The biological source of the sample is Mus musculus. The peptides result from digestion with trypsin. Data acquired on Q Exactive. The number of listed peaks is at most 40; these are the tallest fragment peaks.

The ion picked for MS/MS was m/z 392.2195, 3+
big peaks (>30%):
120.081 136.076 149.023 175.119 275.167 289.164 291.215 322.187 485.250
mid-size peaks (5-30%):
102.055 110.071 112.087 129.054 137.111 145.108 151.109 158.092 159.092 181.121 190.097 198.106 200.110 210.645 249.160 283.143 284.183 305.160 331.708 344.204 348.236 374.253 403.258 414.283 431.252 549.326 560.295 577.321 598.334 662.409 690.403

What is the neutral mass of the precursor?
M = (m/z − 1.00728) × 3 = 1173.637 Da.

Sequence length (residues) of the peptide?
Length: 7 residues.

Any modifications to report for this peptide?
Affirmative: an iTRAQ 4-plex tag on the N-terminus.

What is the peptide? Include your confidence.
1) (+144.10)-RFELYFR | 99%

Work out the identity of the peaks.
175.119	y1
322.187	y2
485.250	y3
598.334	y4
151.109	b1++
577.321	b3
289.164	b3++
690.403	b4
158.092	y1-NH3
305.160	y2-NH3
431.252	b2-NH3
560.295	b3-NH3
549.326	a3
662.409	a4
102.055	immonium E
112.087	immonium R-NH3
120.081	immonium F
136.076	immonium Y
145.108	tag ion

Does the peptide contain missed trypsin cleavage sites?
Missed after R1; count 1.

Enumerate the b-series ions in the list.
b1, b3 and b4.

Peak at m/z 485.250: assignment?
The ion y3 accounts for m/z 485.250: the last 3 residues (YFR), charge 1+.

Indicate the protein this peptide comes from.
DNA replication licensing factor MCM7 (Mcm7, Q61881), residues 133 to 139.